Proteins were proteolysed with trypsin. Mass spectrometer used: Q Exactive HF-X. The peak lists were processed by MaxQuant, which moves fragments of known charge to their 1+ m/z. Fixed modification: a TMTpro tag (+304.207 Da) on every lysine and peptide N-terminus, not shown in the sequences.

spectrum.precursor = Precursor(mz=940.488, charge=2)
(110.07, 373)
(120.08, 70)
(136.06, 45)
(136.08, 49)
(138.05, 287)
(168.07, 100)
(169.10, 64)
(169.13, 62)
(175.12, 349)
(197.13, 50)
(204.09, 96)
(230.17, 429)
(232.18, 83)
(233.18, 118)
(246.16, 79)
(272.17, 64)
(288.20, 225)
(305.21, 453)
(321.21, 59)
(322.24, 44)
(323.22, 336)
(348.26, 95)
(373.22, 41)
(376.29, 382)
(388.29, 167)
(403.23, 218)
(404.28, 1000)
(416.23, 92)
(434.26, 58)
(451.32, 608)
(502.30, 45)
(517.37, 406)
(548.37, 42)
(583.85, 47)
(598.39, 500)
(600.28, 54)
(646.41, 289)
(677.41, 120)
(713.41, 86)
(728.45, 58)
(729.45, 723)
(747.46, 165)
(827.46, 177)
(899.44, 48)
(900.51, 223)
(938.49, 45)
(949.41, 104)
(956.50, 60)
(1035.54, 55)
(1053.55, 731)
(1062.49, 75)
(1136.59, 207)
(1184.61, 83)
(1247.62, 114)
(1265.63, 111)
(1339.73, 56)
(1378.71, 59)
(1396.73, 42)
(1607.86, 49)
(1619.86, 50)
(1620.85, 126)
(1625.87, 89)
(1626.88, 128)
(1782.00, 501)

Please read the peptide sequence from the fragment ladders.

Precursor at m/z 940.488 and 2+, hence neutral mass 1878.961 Da.

Beginning at water plus a proton (19.018), read the y ions from the C-terminus:
y1 451.32: +432.30 = K(+304.21)
y2 598.39: +147.07 = F
y3 713.41: +115.02 = D
y4 827.46: +114.05 = N
y5 956.50: +129.04 = E
y6 1053.55: +97.05 = P
Delta (MH+ - last y): 826.42 = an unresolved gap

b series, N-terminal end first, starting from the mass of a proton (1.007):
b1 404.28: +403.27 = V with the terminal +304.21
b2 517.37: +113.09 = L/I
b3 646.41: +129.04 = E

Given the precursor mass, the b ion at 646.41 and the y ion at 1053.55 break bonds that are 181.02 apart: T(+79.97)

The matching peptide is VIET[+79.9663]PENDFK; 1878.963 Da is its calculated mass. These steps cannot tell L from I.

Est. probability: 0.99
Fragment ions: 404.28 (b1) | 1053.55 (y6) | 729.45 (b4-H3PO4) | 451.32 (y1) | 598.39 (y2) | 305.21 (intact tag) | 517.37 (b2) | 376.29 (a1) | 646.41 (b3) | 1136.59 (y7-H3PO4) | 827.46 (y4) | 1265.63 (y8-H3PO4) | 713.41 (y3) | 1184.61 (b8-H3PO4) | 120.08 (Imm-F) | 956.50 (y5) | 1378.71 (y9-H3PO4) | 1035.54 (y6-H2O) | 938.49 (y5-H2O)